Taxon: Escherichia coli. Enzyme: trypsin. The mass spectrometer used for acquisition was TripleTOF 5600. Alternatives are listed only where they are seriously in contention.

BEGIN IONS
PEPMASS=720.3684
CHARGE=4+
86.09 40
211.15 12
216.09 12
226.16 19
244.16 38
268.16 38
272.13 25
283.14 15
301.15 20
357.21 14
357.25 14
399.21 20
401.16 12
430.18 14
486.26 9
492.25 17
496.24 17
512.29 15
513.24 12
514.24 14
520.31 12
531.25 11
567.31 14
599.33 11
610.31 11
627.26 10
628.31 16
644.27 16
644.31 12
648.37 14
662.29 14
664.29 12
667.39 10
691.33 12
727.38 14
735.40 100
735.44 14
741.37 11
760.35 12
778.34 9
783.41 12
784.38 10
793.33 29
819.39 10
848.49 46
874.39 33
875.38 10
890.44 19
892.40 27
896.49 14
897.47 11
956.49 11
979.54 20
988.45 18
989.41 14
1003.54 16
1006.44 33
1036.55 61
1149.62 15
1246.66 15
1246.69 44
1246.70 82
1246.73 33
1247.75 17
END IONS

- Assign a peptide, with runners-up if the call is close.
  #1 NSVETMMVNLEGVDIPLGMISQYLPK (98%)

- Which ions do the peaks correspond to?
  y6 = 735.40, y9 = 1036.55, y7 = 848.49, y11 = 1246.69, L/I immonium = 86.09, y2 = 244.16, b8-18 = 874.39, b9 = 1006.44, b7 = 793.33, b8 = 892.40, internal GVD = 272.13, internal PLGM = 399.21, b3 = 301.15, y8 = 979.54, y2-18 = 226.16, b6-18 = 644.27, y10 = 1149.62, b3-18 = 283.14, internal PLGMI = 512.29, y5 = 648.37, b6 = 662.29, y3 = 357.25, b9-17 = 989.41, y4 = 520.31, internal IP = 211.15, internal EGVD = 401.16, b8-17 = 875.38

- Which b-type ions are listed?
  b3, b6, b7, b8 and b9.

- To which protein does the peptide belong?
  D-tagatose-1,6-bisphosphate aldolase subunit GatZ (gatZ, P0C8J8), residues 360 to 385.

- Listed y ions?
  y2, y3, y4, y5, y6, y7, y8, y9, y10 and y11.